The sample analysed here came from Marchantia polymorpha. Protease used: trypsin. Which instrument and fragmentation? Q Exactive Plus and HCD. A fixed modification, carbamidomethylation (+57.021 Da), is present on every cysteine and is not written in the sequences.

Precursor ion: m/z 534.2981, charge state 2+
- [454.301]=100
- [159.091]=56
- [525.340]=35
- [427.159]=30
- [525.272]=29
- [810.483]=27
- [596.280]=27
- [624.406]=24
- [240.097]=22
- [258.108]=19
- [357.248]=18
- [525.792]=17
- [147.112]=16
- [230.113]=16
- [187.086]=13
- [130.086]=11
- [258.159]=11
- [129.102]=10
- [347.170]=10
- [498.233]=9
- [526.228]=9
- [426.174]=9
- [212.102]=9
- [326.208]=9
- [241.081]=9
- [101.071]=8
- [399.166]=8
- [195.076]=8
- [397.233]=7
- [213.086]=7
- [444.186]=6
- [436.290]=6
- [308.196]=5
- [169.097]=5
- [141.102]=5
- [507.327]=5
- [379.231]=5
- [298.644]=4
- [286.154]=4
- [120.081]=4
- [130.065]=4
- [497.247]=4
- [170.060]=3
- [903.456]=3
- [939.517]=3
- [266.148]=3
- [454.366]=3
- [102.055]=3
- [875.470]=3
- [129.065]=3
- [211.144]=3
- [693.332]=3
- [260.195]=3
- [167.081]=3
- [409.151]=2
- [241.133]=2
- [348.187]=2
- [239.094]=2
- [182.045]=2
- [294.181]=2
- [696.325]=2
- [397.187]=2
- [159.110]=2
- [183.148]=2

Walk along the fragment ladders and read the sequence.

A precursor at m/z 534.2981 with charge 2+ means a neutral mass of 1066.582 Da.

Take water plus a proton (19.018) as the start and read the y series from the C-terminus:
y1 147.112: +128.094 = K
y2 260.195: +113.083 = L/I
y3 357.248: +97.053 = P
y4 454.301: +97.053 = P
y5 525.340: +71.039 = A
y6 624.406: +99.066 = V
y7 810.483: +186.077 = W
Final y -> MH+: 257.11 = a gap, perhaps A + W, or E + Q

b series, reading in from the N-terminus, initial value a proton (1.007):
b2 258.108: +257.101 = a gap, perhaps A + W, or C(+57.02) + P, or E + Q
b3 444.186: +186.078 = W

What the steps support is [257.101 Da]WVAPPLK; they leave the rest open. Read L as L or I.

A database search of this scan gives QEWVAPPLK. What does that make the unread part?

257.101 Da is QE, whose residues add up to 257.101.
Whole peptide: calculated 1066.581 Da, measured 1066.582.

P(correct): 0.99
Assignments:
101.07,a_1
102.06,imm(E)
129.10,y_1-H2O
130.09,y_1-NH3
141.10,int. AP-CO
147.11,y_1
159.09,imm(W)
169.10,int. AP
183.15,int. PL-CO
211.14,int. PL
230.11,a_2
240.10,b_2-H2O
241.08,b_2-NH3
258.11,b_2
258.16,int. WV-CO
260.20,y_2
266.15,int. APP
286.15,int. WV
308.20,int. PPL
357.25,y_3
379.23,int. APPL
397.23,y_7-NH3(2+)
426.17,b_3-H2O
427.16,b_3-NH3
436.29,y_4-H2O
444.19,b_3
454.30,y_4
525.34,y_5
526.23,b_4-NH3
596.28,b_5-H2O
624.41,y_6
693.33,b_6-H2O
810.48,y_7